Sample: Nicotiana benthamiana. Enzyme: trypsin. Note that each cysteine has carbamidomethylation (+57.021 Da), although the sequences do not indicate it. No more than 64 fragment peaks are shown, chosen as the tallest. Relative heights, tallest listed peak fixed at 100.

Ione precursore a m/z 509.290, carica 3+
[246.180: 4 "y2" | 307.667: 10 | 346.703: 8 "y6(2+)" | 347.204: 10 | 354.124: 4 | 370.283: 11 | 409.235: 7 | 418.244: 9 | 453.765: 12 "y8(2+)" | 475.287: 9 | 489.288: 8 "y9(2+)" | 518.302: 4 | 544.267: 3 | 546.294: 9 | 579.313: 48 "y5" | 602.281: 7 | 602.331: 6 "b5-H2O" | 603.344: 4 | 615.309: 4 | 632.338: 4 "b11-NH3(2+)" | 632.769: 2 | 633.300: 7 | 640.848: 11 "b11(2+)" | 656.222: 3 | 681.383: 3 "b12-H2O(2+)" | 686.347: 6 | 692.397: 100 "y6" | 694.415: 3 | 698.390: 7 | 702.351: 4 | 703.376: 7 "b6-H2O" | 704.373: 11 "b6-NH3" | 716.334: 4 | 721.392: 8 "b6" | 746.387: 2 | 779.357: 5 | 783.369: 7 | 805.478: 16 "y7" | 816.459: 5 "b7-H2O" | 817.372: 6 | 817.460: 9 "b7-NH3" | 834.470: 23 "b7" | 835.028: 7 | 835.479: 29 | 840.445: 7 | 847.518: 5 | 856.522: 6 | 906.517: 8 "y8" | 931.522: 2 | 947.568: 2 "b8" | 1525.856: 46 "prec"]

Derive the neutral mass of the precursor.
From (m/z − 1.00728) × 3 we get 1524.848 Da.

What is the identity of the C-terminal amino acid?
That is lysine (K).

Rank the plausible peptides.
KKEYATILAFDVK, 0.99

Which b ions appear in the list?
b6, b7, b8 and b11.

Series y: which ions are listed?
y2, y5, y6, y7, y8 and y9.

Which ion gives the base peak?
The signal at m/z 692.397 corresponds to y6, namely the last 6 residues (LAFDVK), charge 1+.